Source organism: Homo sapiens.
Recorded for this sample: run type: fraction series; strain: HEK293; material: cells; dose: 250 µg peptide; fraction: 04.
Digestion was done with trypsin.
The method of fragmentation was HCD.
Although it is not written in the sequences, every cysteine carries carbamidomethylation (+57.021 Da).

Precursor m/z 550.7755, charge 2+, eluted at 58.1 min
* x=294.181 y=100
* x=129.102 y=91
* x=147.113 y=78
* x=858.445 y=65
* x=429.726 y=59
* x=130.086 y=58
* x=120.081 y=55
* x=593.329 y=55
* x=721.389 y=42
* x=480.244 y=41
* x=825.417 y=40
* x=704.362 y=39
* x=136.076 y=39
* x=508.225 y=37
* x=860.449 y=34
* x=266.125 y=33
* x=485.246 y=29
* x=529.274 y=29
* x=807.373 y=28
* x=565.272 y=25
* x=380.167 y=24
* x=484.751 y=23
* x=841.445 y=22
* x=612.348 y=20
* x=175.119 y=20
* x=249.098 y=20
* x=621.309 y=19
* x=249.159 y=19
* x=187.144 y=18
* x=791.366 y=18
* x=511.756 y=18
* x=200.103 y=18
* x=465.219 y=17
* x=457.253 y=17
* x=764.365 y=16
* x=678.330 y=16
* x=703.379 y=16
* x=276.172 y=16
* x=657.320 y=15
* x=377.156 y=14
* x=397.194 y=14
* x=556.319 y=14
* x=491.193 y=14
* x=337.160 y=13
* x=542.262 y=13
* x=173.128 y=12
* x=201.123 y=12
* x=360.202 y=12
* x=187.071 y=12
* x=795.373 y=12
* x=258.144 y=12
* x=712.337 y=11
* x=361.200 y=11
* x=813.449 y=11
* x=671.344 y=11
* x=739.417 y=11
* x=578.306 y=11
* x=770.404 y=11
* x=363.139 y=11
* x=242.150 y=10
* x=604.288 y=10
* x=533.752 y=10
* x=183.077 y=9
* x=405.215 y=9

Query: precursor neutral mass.
Neutral mass: 1099.536 Da; formula: (m/z − 1.00728) × 2.

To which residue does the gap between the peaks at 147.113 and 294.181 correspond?
The spacing comes out at 147.068. That corresponds to phenylalanine (F), residue mass 147.068.

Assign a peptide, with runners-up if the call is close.
- (+43.01)-AQHQLGEFK (firm)

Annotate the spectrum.
147.113 is y1 | 294.181 is y2 | 480.244 is y4 | 593.329 is y5 | 721.389 is y6 | 361.200 is y6++ | 858.445 is y7 | 429.726 is y7++ | 380.167 is b3 | 508.225 is b4 | 621.309 is b5 | 678.330 is b6 | 807.373 is b7 | 129.102 is y1-H2O | 130.086 is y1-NH3 | 276.172 is y2-H2O | 405.215 is y3-H2O | 703.379 is y6-H2O | 704.362 is y6-NH3 | 484.751 is y8-H2O++ | 485.246 is y8-NH3++ | 363.139 is b3-NH3 | 604.288 is b5-NH3 | 542.262 is prec-NH3++ | 187.071 is GE internal | 242.150 is QL internal | 266.125 is QH internal | 120.081 is imm F

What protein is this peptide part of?
Nuclear pore complex protein Nup93 (NUP93, Q8N1F7), residues 341 to 349.

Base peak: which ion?
mz=294.181; ion=y2; description=the last 2 residues (FK), charge 1+

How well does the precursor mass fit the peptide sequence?
The mass error is -4.2 ppm, as the calculated m/z is 550.7778.

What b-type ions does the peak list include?
b3, b4, b5, b6 and b7.